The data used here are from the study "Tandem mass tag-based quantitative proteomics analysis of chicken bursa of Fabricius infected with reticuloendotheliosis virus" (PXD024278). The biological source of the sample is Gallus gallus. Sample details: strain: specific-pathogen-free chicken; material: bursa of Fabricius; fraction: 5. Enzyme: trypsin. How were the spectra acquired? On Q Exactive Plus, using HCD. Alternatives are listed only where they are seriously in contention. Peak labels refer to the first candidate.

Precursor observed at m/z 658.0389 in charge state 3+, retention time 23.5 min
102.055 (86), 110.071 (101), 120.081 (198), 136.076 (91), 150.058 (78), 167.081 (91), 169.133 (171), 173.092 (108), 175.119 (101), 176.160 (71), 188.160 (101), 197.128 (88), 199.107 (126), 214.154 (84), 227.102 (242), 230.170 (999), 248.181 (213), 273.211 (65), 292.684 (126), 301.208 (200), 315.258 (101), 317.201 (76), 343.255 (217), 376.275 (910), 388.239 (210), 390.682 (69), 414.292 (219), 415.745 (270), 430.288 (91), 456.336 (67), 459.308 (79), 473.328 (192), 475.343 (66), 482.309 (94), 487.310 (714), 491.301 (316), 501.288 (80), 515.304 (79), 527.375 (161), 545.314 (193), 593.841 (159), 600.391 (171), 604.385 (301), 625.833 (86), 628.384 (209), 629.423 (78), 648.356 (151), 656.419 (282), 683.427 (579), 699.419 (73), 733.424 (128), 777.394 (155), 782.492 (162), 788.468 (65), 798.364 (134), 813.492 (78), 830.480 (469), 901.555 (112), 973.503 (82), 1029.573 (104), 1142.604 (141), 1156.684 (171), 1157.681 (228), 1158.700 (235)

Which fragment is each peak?
imm E = 102.055 | tag ion = 230.170 | b1 = 317.201 | y1 = 376.275 | b2 = 388.239 | y5++ = 415.745 | a3 = 459.308 | b3 = 487.310 | y2 = 491.301 | y3 = 604.385 | b5 = 683.427 | y4 = 733.424 | b6 = 782.492 | y5 = 830.480

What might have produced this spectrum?
#1 (tmt)-SAVPVVTSGDPEIDK(tmt)	very high, 99%

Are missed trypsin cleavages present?
Count: 0.

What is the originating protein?
Eukaryotic translation initiation factor 2A (EIF2A, Q5ZKC1), residues 522 to 536.